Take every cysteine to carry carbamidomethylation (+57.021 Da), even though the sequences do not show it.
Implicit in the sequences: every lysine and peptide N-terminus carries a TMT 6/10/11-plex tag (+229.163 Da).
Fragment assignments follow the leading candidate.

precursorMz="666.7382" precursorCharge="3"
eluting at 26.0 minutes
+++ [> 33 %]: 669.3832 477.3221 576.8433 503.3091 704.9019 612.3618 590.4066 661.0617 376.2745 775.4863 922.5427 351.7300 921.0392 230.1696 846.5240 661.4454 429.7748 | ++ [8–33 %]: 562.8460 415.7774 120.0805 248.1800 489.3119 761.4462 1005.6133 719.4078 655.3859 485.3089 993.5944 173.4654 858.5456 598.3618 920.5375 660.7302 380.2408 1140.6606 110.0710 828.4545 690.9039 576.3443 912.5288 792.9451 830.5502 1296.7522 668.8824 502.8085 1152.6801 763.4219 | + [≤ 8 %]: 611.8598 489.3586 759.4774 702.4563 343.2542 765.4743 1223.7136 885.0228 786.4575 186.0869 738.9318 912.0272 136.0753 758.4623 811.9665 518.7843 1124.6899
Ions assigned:
m/z 376.2745: y1
m/z 477.3221: y2
m/z 590.4066: y3
m/z 661.4454: y4
m/z 775.4863: y5
m/z 846.5240: y6
m/z 993.5944: y7
m/z 1140.6606: y8
m/z 1296.7522: y10
m/z 702.4563: b2
m/z 351.7300: b2^2+
m/z 759.4774: b3
m/z 380.2408: b3^2+
m/z 858.5456: b4
m/z 429.7748: b4^2+
m/z 1005.6133: b5
m/z 503.3091: b5^2+
m/z 1152.6801: b6
m/z 576.8433: b6^2+
m/z 1223.7136: b7
m/z 612.3618: b7^2+
m/z 669.3832: b8^2+
m/z 704.9019: b9^2+
m/z 761.4462: b10^2+
m/z 811.9665: b11^2+
m/z 758.4623: y5-17
m/z 611.8598: y9-17^2+
m/z 830.5502: a4
m/z 1124.6899: a6
m/z 660.7302: precursor-18^3+
m/z 661.0617: precursor-17^3+
m/z 186.0869: int. AN
m/z 120.0805: immonium F
m/z 230.1696: whole tag
Best candidate: KDGVFFANALTK (confidence 0.99)
Modified residues: only the fixed ones
Chemical formula: C85[13C]12H155N18[15N]3O23
Calculated mass: 1997.1918 Da
Explained intensity: 72%
Backbone bonds with an ion: 10 of 11
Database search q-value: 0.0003
Source protein: Conserved oligomeric Golgi complex subunit 4 (CTHT_0056620, G0SCB4)
Protein positions: 253-264
Organism: Chaetomium thermophilum
Order taken from the database: K1-D2

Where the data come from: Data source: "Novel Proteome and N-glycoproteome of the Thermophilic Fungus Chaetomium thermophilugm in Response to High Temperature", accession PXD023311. The sample analysed here came from Thermochaetoides thermophila. The sample: strain: CGMCC 3.17990; material: mycelium; medium: CCM medium; time: 3 days growth; temperature: 30, 50 and 55 °C mixed in one TMT set; fraction: 7. The peptides result from digestion with trypsin. Mass spectrometer: Q Exactive Plus. Fragmentation method: HCD.